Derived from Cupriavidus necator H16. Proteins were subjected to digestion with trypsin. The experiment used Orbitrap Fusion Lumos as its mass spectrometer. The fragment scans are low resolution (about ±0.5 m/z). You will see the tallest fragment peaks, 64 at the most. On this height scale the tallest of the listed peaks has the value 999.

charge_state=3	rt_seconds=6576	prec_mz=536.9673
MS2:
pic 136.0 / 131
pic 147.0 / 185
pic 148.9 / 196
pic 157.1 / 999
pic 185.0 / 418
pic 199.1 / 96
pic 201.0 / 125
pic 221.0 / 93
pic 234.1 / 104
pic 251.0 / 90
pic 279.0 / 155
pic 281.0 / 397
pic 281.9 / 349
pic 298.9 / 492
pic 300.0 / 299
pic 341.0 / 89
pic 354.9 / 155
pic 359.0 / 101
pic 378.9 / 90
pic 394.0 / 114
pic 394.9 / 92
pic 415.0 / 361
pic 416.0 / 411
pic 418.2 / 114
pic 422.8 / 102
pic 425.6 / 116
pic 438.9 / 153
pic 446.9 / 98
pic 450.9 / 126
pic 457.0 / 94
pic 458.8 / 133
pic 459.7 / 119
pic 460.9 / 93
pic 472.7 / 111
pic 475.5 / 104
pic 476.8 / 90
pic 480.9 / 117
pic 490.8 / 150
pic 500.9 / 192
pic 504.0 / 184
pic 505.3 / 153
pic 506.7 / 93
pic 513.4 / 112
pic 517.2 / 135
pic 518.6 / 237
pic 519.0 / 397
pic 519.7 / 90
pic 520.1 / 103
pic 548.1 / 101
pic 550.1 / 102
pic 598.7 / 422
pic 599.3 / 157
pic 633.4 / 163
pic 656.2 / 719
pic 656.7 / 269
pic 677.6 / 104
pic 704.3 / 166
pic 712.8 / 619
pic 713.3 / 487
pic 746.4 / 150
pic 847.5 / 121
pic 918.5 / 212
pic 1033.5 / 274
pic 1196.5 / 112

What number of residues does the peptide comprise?
Peptide length = 15 residues.

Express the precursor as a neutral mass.
That works out to 1607.880 Da: (m/z − 1.00728) × 3.

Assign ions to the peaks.
a2 (157.1), y12(2+) (656.2), y13(2+) (712.8), y11(2+) (598.7), b2 (185.0), y10 (1033.5), y9 (918.5), y1 (147.0), y6 (633.4), y5 (505.3), y7 (746.4), y10(2+) (517.2), imm Y (136.0), y8 (847.5), y4 (418.2), y11 (1196.5), y2 (234.1)

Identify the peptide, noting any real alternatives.
ALIDYDATLKSALSK
Match confidence: 99%
Other contenders: none in contention

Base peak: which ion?
m/z 157.1, ion a2, the first 2 residues (AL), charge 1+, minus CO.

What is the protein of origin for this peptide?
Small ribosomal subunit protein uS9 (rpsI, Q0KED8), residues 86 to 100.

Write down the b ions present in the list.
b2.